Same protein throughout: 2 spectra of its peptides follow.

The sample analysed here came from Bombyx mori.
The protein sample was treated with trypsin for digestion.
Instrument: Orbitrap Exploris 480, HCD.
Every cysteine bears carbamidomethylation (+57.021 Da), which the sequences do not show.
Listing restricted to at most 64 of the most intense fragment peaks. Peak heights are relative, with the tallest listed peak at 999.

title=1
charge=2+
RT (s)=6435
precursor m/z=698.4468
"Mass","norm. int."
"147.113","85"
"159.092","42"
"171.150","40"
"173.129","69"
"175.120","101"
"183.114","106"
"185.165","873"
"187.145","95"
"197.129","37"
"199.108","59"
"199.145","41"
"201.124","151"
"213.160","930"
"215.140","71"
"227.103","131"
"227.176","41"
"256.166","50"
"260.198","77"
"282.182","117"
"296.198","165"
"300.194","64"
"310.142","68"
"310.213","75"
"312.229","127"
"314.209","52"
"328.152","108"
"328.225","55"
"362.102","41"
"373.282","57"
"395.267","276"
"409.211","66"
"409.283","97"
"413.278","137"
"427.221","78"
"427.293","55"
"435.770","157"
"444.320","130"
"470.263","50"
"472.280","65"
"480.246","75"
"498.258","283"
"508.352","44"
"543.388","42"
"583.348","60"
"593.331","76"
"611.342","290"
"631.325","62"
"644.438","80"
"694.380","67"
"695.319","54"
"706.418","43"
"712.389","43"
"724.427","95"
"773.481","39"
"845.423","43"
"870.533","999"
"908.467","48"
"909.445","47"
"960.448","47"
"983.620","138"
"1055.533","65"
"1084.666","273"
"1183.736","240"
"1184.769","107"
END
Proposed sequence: IVVTLPETVAIIK, probability 0.99
Interpreted peaks: y1 = 147.113; internal VV-CO = 171.150; internal VT-CO = 173.129; internal VT-H2O = 183.114; a2 = 185.165; internal TL-CO = 187.145; internal TL-H2O = 197.129; internal PE-CO = 199.108; internal VV = 199.145; internal VT = 201.124; b2 = 213.160; internal TL = 215.140; internal PE = 227.103; internal II = 227.176; y2 = 260.198; internal VVT-H2O = 282.182; internal VVT = 300.194; internal PET-H2O = 310.142; b3 = 312.229; y6-NH3 2+ = 314.209; internal PET = 328.152; y3 = 373.282; b4-H2O = 395.267; b4 = 413.278; internal PETV = 427.221; y4-NH3 = 427.293; y8 2+ = 435.770; y4 = 444.320; internal PETVA = 498.258; b5-H2O = 508.352; y5 = 543.388; internal PETVAI = 611.342; y6 = 644.438; y7 = 773.481; y8 = 870.533; y9 = 983.620; y10 = 1084.666; y11 = 1183.736

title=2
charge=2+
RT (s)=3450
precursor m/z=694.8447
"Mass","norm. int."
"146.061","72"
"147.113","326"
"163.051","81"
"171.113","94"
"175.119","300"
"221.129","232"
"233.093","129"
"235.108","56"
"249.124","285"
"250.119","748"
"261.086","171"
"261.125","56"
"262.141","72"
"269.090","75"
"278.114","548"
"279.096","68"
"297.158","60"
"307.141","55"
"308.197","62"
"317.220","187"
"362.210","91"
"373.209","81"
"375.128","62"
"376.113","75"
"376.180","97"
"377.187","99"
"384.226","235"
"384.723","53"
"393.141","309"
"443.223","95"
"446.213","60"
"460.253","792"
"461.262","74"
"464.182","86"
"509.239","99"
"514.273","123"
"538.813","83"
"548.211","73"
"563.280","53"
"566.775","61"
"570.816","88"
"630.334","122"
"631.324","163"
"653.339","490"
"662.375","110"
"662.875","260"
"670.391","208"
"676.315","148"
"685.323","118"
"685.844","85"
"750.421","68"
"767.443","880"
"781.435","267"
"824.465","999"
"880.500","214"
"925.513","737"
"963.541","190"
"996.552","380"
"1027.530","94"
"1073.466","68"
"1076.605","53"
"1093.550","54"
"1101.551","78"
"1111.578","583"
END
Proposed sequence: NYDATGPPIPSTR, probability 0.99
Interpreted peaks: y1 = 175.119; a2 = 250.119; b2-NH3 = 261.086; b2 = 278.114; internal PPI = 308.197; b3-H2O = 375.128; b3-NH3 = 376.113; y7 2+ = 384.226; b3 = 393.141; y4-NH3 = 443.223; y4 = 460.253; b4 = 464.182; y6 = 670.391; parent-H2O 2+ = 685.844; y7-NH3 = 750.421; y7 = 767.443; y8 = 824.465; y9 = 925.513; y10 = 996.552; y11 = 1111.578

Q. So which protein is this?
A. Luciferin 4-monooxygenase (101747041, A0A8R1WI92).

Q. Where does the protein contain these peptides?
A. IVVTLPETVAIIK (144-156), NYDATGPPIPSTR (382-394).

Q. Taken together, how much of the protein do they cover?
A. Sequence coverage: 26/563 residues, 5%.